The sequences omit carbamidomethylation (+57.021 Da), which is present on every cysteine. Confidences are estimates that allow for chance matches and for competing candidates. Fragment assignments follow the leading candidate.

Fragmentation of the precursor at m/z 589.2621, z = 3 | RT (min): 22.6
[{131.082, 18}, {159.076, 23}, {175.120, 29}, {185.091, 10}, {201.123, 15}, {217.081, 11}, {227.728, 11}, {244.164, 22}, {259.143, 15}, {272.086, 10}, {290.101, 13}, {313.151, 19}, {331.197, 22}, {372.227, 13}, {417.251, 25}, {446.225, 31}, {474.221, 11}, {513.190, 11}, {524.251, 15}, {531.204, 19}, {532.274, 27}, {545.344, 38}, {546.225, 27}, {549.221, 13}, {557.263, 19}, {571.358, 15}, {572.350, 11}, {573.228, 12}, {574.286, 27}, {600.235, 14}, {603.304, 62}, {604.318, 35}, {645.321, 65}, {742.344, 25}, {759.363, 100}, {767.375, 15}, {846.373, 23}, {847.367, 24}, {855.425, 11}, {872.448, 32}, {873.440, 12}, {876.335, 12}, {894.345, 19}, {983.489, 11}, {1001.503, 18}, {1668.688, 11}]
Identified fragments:
mz,ion
131.082,a2+
159.076,b2+
185.091,internal-SP
217.081,internal-DT
244.164,y2+
272.086,internal-SSD-H2O
290.101,internal-SSD
331.197,y3+
446.225,y4+
531.204,b6-H2O+
549.221,b6+
557.263,y5-NH3+
574.286,y5+
645.321,y6+
742.344,y7-NH3+
759.363,y7+
855.425,y8-NH3+
872.448,y8+
983.489,y9-H2O+
Leading candidate: SASSDTSEELNAQDSPK (confidence 99%)
Modified residues: none | Elemental formula: C69H112N20O34 | Error: -0.3 ppm | Intensity explained: 47% | Bond coverage: 9 of 16 | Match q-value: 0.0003 | Protein match: Na(+)/H(+) exchange regulatory cofactor NHE-RF1 (Nherf1, Q9JJ19) | Location: 285-301 | Residues the ladder does not order: S1-A2, S3-T6, S7-E9, P16-K17

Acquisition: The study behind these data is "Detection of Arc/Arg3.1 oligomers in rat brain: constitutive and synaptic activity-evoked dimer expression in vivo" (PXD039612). Sample from Rattus norvegicus. The study asks whether Arc/Arg3.1 forms oligomers in mammalian brain, using in situ crosslinking, Arc immunoprecipitation and SDS-PAGE. Gel bands matching Arc monomer, dimer or oligomer sizes were excised and analysed by LC-MS/MS to confirm Arc in them. Dentate gyrus tissue after LTP induction in rats was compared with contralateral control tissue by immunoblotting. Digestion enzyme: trypsin. Acquisition: HCD on Orbitrap Exploris 480.